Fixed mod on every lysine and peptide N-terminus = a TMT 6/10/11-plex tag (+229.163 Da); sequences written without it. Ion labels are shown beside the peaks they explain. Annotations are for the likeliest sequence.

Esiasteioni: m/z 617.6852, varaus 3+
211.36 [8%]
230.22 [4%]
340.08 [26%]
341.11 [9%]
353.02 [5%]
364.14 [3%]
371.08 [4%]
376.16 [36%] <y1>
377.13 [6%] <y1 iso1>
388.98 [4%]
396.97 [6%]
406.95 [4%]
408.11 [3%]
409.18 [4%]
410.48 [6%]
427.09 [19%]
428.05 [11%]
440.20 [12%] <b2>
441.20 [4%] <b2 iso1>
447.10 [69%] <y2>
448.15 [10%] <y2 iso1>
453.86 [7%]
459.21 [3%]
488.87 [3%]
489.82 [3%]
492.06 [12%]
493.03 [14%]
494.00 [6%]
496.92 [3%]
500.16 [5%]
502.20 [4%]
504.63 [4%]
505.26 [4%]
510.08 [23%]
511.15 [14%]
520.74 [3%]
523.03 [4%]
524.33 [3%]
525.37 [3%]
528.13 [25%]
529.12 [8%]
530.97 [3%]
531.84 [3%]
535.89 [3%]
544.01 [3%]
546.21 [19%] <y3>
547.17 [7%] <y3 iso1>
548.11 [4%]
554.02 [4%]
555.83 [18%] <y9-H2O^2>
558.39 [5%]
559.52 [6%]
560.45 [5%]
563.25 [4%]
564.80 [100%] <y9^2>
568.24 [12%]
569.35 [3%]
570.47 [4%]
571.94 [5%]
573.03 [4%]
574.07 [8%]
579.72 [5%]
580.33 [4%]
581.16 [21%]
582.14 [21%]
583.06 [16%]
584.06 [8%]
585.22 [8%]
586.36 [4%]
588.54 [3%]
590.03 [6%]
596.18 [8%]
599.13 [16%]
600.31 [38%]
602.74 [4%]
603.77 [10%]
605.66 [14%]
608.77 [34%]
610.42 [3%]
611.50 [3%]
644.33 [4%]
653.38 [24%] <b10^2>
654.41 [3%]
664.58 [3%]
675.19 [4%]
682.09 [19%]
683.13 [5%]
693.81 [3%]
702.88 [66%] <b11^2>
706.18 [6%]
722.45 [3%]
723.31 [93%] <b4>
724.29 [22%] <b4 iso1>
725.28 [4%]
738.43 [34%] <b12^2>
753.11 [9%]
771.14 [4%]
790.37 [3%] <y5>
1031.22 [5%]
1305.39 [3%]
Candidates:
1. PLPWPPGSDEVAK (confidence 0.99)
Mods: only the fixed ones | Molecular formula: C81[13C]8H137N17[15N]2O23 | Calculated mass: 1850.0344 Da | From protein: Protein PRRC2A (PRRC2A, P48634) | Taxon: Homo sapiens | Measured neutral mass: 1850.034 Da

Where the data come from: The sample derives from Homo sapiens. Conditions of this sample: strain: WM3918; material: melanoma cells; genotype: CRKL overexpression; extract: anti-V5 immunoprecipitation; multiplexed groups: V5-tagged CRKL bait (6 replicates) and untagged CRKL control (5 replicates). Proteins were digested with trypsin. The peptide ions were fragmented by CID; the mass spectrometer was Orbitrap Fusion Lumos. Fragment masses are of low resolution, good to about 0.5 m/z.